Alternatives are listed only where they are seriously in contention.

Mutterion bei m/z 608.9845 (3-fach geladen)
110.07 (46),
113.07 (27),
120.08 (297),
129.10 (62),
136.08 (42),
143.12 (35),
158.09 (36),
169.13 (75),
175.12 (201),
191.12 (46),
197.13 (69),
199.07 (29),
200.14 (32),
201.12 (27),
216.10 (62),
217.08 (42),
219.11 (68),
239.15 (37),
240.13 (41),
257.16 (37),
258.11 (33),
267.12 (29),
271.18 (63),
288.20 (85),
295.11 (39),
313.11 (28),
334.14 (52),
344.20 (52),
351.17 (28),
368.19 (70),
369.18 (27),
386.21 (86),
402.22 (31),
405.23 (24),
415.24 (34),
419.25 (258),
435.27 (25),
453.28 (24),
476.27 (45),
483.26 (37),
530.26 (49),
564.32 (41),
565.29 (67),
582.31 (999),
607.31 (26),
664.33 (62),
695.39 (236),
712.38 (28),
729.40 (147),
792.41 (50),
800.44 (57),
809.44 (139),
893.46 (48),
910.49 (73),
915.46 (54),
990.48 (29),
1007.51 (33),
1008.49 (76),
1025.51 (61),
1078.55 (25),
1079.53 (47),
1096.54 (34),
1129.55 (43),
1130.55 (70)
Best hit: KQEPVFADTNIYMLR
Posterior probability: 0.99
Modifications: none
Calculated mass: 1823.9240 Da
Error: +4.2 ppm
Share of listed intensity explained: 86%
Protein: Histone-lysine N-methyltransferase SMYD1 (SMYD1, Q8NB12)
Organism: Homo sapiens
Precursor neutral mass: 1823.932 Da
Residues the ladder does not order: K1-Q2, V5-F6
Peak annotations: 582.31 = y4, 120.08 = imm(F), 419.25 = y3, 695.39 = y5, 175.12 = y1, 729.40 = b6, 809.44 = y6, 386.21 = b3, 288.20 = y2, 1008.49 = y8-NH3, 169.13 = int. PV-CO, 910.49 = y7, 368.19 = b3-H2O, 1130.55 = b10, 197.13 = int. PV, 219.11 = int. FA, 271.18 = y2-NH3, 216.10 = int. TN, 1025.51 = y8, 800.44 = b7, 915.46 = b8, 344.20 = int. PVF, 334.14 = int. FAD, 792.41 = y6-NH3, 530.26 = int. PVFAD, 893.46 = y7-NH3, 1079.53 = y9-NH3, 191.12 = int. FA-CO, 217.08 = int. DT, 136.08 = imm(Y), 564.32 = b5-H2O, 240.13 = b2-NH3, 295.11 = int. YM, 239.15 = b2-H2O, 483.26 = b4, 257.16 = b2, 158.09 = y1-NH3, 415.24 = int. PVFA, 1096.54 = y9, 258.11 = int. QE, 1007.51 = y8-H2O, 402.22 = y3-NH3, 267.12 = int. YM-CO, 199.07 = int. DT-H2O, 369.18 = b3-NH3, 1078.55 = y9-H2O

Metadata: Sample species: Homo sapiens. Acquired with HCD fragmentation.